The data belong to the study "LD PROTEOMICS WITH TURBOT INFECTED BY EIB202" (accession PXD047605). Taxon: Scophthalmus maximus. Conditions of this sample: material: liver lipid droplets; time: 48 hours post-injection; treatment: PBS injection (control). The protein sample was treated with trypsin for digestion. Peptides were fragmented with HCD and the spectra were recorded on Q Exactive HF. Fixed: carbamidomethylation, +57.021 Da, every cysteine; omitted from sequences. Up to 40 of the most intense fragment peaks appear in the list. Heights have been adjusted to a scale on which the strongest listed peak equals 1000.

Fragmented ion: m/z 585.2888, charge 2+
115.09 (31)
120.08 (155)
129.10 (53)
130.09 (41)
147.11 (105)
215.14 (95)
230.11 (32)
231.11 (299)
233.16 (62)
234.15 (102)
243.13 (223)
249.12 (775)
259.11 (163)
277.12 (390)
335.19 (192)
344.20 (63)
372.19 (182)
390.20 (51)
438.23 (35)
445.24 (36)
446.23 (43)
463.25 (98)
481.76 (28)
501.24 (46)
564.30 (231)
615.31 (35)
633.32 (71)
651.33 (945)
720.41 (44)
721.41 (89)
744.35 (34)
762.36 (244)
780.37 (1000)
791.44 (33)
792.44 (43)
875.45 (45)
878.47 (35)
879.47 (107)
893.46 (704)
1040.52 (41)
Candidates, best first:
1. EFLESTQTSK: confident
Modifications: none | Chemical formula: C50H80N12O20 | Error: +1.6 ppm | Matched intensity: 87% | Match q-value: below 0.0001 | Neutral mass: 1168.563 Da | Order taken from the database: none
What each peak is: [(120.08, "imm. F"), (129.10, "y1-H2O"), (130.09, "y1-NH3"), (147.11, "y1"), (215.14, "int LE-CO"), (230.11, "int TQ"), (234.15, "y2"), (243.13, "int LE"), (249.12, "a2"), (259.11, "b2-H2O"), (277.12, "b2"), (335.19, "y3"), (372.19, "b3-H2O"), (390.20, "b3"), (438.23, "y8-H2O++"), (445.24, "y4-H2O"), (446.23, "y4-NH3"), (463.25, "y4"), (501.24, "b4-H2O"), (564.30, "y5"), (633.32, "y6-H2O"), (651.33, "y6"), (762.36, "y7-H2O"), (780.37, "y7"), (875.45, "y8-H2O"), (893.46, "y8"), (1040.52, "y9")]